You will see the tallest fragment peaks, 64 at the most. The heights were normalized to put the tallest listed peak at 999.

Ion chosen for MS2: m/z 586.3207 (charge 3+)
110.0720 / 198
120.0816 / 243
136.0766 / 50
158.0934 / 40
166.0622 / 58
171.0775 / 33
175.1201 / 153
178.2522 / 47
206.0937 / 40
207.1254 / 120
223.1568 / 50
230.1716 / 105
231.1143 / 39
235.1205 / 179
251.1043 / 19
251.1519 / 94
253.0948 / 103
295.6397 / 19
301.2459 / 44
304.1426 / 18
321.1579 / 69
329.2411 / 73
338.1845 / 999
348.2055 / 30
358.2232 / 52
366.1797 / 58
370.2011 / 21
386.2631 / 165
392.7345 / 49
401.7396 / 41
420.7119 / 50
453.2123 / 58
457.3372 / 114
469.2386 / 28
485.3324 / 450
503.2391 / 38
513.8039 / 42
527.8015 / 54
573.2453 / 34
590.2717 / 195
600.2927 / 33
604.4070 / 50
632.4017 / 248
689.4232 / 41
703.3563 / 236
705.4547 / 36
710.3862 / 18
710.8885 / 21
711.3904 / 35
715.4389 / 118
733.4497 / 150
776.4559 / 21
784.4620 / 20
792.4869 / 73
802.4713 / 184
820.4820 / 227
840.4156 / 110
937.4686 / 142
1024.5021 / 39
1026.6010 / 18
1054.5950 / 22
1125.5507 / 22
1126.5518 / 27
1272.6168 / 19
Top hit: [+229.1629]-VGVFTSPHLHDYR 99%
Molecular formula: C78[13C]4H122N21[15N]O21
Calculated mass: 1755.9259 Da
Cleavages seen: 12 of 12
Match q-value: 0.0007
Neutral mass: 1755.940 Da
Assigned peaks:
m/z 110.0720: Imm-H
m/z 120.0816: Imm-F
m/z 136.0766: Imm-Y
m/z 158.0934: y1-NH3
m/z 175.1201: y1
m/z 207.1254: internal PH-CO
m/z 223.1568: internal HL-CO
m/z 230.1716: whole tag
m/z 235.1205: internal PH
m/z 251.1519: internal HL
m/z 253.0948: internal HD
m/z 295.6397: y4²⁺
m/z 301.2459: a1
m/z 321.1579: y2-NH3
m/z 329.2411: b1
m/z 338.1845: y2
m/z 348.2055: internal PHL
m/z 366.1797: internal LHD
m/z 386.2631: b2
m/z 420.7119: y6²⁺
m/z 453.2123: y3
m/z 457.3372: a3
m/z 469.2386: y7²⁺
m/z 485.3324: b3
m/z 503.2391: internal HLHD
m/z 527.8015: b8²⁺
m/z 573.2453: y4-NH3
m/z 590.2717: y4
m/z 600.2927: internal PHLHD
m/z 604.4070: a4
m/z 632.4017: b4
m/z 703.3563: y5
m/z 705.4547: a5
m/z 710.3862: b11²⁺
m/z 710.8885: b11²⁺+i
m/z 711.3904: b11²⁺+2i
m/z 715.4389: b5-H2O
m/z 733.4497: b5
m/z 792.4869: a6
m/z 802.4713: b6-H2O
m/z 820.4820: b6
m/z 840.4156: y6
m/z 937.4686: y7
m/z 1024.5021: y8
m/z 1026.6010: a8
m/z 1054.5950: b8
m/z 1125.5507: y9
m/z 1126.5518: y9+i
m/z 1272.6168: y10

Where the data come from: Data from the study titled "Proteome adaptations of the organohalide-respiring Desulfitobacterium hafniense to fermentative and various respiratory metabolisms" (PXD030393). The sample was prepared from Desulfitobacterium hafniense DCB-2. Experimental condition: strain: DCB-2; material: cells; extract: OFF-Gel peptide fraction; fraction: 10. The peptides come from proteins digested with trypsin. The peptide ions were fragmented by HCD; the mass spectrometer was Orbitrap Fusion Lumos.